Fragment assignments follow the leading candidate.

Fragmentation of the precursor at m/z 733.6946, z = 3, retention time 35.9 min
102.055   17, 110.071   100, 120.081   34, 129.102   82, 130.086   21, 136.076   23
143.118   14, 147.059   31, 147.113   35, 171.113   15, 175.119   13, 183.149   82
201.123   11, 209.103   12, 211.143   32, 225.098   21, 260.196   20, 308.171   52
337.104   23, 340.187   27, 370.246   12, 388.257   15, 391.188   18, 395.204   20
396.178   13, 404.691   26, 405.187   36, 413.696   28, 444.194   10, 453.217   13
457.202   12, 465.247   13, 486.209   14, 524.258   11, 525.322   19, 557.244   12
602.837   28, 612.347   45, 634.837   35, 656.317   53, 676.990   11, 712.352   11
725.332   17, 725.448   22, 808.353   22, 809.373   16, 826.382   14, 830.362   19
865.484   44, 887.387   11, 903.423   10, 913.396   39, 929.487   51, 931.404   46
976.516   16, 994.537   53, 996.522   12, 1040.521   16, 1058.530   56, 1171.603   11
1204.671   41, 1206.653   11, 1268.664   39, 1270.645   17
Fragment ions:
- y1, 147.11
- y2, 260.20
- y3, 388.26
- y5, 612.35
- y8, 929.49
- y8^2, 465.25
- y9, 1058.53
- y11, 1268.66
- y11^2, 634.84
- y17^3, 676.99
- b2, 171.11
- b3, 308.17
- b4, 395.20
- b6, 656.32
- b7, 830.36
- b8, 931.40
- y1-H2O, 129.10
- y1-NH3, 130.09
- y3-H2O, 370.25
- y8-CH4SO, 865.48
- y9-CH4SO, 994.54
- y9-H2O, 1040.52
- y11-CH4SO, 1204.67
- y11-CH4SO^2, 602.84
- b5-H2O, 524.26
- b8-H2O, 913.40
- b8-H2O^2, 457.20
- a2, 143.12
- PI-CO internal, 183.15
- LS internal, 201.12
- AH internal, 209.10
- PI internal, 211.14
- HS internal, 225.10
- PIE internal, 340.19
- HSFN internal, 486.21
- E immonium, 102.06
- H immonium, 110.07
- F immonium, 120.08
Match: VAHSFNC[+71.0371]TPIEGM[+15.9949]LSHQLK, 0.90
Precursor mass error: +0.3 ppm; Share of listed intensity explained: 73%; Bond coverage: 12 of 18; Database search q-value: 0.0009; Protein match: Proliferation-associated protein 2G4 (PA2G4, Q9UQ80); Location: 173-191; Protein's organism: Homo sapiens

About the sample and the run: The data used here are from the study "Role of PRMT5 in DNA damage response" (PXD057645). Material from Homo sapiens was analysed. The digestion used trypsin. Mass spectrometer: Orbitrap Exploris 240. Fragmentation method: HCD.